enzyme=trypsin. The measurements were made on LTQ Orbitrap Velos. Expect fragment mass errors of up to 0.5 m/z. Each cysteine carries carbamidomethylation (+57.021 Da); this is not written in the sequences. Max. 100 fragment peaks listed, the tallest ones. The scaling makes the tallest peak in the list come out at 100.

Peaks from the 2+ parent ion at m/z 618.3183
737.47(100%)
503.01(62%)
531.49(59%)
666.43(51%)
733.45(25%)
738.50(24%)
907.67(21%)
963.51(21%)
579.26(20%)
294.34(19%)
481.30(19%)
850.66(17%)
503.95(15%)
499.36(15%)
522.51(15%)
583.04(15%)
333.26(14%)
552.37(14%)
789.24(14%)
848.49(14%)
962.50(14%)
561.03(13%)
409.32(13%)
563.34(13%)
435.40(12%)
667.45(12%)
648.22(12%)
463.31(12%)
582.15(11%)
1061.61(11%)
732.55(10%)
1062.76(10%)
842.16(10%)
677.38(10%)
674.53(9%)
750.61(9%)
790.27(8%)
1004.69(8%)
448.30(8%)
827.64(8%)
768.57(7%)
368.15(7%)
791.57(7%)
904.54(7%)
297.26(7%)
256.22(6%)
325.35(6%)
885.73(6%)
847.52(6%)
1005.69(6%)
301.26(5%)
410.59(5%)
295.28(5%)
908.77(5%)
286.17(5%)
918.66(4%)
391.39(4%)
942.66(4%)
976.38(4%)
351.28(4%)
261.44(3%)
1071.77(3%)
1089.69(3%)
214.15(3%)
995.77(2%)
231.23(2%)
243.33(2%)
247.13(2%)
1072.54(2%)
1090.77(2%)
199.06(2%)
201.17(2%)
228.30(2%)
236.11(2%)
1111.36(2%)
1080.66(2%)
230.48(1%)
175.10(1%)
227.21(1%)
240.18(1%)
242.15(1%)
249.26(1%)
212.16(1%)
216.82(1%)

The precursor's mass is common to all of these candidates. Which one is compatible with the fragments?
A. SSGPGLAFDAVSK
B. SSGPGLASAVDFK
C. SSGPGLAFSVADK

SSGPGLASAVDFK, listed as B. The b and y ions that match come to 12 for A, 17 for B and 12 for C.

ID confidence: firm, 99%
Peaks accounted for: 214.15: b3-H2O+ | 294.34: y2+ | 301.26: a4+ | 368.15: b5-H2O+ | 391.39: y3-H2O+ | 409.32: y3+ | 481.30: b6-H2O+ | 499.36: b6+ | 503.01: y10++ | 522.51: y11-H2O++ | 531.49: y11++ | 552.37: b7-H2O+ | 666.43: y6+ | 667.45: y6+ M+1 | 737.47: y7+ | 738.50: y7+ M+1 | 827.64: b10+ | 850.66: y8+ | 907.67: y9+ | 908.77: y9+ M+1 | 942.66: b11+ | 1004.69: y10+ | 1005.69: y10+ M+1 | 1061.61: y11+ | 1089.69: b12+ | 1090.77: b12+ M+1